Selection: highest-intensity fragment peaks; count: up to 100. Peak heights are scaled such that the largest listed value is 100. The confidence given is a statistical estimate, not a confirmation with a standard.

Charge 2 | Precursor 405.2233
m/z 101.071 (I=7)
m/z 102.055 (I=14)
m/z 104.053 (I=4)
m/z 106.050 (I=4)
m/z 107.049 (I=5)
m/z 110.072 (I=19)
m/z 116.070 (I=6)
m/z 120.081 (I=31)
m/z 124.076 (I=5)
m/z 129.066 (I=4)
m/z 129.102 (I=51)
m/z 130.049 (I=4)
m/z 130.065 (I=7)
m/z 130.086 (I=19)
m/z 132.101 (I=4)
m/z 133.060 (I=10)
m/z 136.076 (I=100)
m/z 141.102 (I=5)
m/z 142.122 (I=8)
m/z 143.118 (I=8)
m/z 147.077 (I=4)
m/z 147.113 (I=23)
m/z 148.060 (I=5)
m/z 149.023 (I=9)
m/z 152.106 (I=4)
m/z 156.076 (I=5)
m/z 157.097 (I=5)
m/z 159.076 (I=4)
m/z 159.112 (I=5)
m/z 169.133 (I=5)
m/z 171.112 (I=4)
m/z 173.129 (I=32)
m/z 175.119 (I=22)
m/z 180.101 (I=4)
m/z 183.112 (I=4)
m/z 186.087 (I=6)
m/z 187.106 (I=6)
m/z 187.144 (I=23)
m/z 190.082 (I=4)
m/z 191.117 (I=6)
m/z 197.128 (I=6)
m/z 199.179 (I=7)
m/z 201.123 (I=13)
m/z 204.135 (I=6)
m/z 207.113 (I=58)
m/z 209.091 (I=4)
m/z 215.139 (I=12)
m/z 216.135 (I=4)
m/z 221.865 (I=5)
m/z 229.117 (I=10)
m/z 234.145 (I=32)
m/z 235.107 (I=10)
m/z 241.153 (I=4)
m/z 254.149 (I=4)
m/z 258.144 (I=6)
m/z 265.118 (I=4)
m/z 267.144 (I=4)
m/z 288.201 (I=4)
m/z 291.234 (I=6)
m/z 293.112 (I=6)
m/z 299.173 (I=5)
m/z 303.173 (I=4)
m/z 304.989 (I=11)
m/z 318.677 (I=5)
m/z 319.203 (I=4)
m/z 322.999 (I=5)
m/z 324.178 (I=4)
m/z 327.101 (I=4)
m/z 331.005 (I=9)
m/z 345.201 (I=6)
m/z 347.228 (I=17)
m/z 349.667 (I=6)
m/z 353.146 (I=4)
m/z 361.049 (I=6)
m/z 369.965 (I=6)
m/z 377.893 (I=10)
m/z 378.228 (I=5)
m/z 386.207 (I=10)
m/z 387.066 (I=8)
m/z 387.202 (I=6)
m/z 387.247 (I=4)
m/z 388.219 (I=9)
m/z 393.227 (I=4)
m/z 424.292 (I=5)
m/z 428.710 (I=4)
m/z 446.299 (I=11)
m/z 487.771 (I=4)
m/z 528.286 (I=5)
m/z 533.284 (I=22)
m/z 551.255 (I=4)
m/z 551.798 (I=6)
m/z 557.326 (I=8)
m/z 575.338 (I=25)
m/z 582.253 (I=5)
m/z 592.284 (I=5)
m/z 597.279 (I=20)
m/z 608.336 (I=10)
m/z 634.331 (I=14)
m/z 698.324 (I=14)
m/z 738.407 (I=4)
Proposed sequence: AYEVISK [95%]
Elemental formula: C37H60N8O12
Precursor error: -1.3 ppm
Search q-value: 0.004
Measured neutral mass: 808.432 Da
Order not shown by the fragments: none
Assignments:
ion	m/z
y1	147.113
y2	234.145
y3	347.228
y4	446.299
y5	575.338
y6	738.407
b2	235.107
y1-18	129.102
y1-17	130.086
y2-18	216.135
y4-17^2	215.139
y5-18	557.326
a2	207.113
immonium E	102.055
immonium Y	136.076

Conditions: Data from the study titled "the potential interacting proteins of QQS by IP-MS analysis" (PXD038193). Taxonomy: Arabidopsis thaliana. Sample conditions: material: anthers; time: flower stage 12-15; genotype: wild type; extract: anti-GFP immunoprecipitation. The proteins were cleaved with trypsin. The mass spectrometer used was LTQ, with HCD as the fragmentation method.